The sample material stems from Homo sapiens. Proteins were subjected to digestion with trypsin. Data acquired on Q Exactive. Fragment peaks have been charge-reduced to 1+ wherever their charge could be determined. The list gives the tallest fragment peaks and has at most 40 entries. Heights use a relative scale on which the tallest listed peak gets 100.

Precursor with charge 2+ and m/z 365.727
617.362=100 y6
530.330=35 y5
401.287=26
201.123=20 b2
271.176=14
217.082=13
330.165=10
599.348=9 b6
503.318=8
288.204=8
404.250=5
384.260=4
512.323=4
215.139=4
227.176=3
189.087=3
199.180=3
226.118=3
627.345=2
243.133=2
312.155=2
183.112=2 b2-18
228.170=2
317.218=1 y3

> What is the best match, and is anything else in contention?
  ISNVGKI (prob. 95%)